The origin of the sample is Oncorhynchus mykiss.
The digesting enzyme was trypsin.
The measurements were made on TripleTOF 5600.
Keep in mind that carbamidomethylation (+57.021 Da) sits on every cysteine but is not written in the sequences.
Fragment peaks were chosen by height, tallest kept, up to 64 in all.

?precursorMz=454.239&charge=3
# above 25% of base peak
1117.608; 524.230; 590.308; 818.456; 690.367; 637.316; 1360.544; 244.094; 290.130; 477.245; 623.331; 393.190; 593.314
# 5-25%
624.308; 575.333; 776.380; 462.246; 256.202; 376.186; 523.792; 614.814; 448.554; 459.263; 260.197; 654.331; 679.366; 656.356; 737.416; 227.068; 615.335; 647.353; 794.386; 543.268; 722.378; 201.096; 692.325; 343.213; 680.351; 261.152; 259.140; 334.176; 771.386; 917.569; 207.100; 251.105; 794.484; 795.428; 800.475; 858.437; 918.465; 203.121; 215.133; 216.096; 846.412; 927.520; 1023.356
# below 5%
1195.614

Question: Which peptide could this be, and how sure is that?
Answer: DQAEVKDLDSLK
Probability correct: 0.99

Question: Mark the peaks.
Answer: 1117.608 y10, 818.456 y7, 690.367 y6, 244.094 b2, 623.331 y11(2+), 575.333 y5, 523.792 y9(2+), 614.814 y11-NH3(2+), 448.554 p-NH3(3+), 459.263 y8(2+), 260.197 y2, 227.068 b2-NH3, 216.096 a2

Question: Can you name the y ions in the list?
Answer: y2, y5, y6, y7, y8, y9, y10 and y11.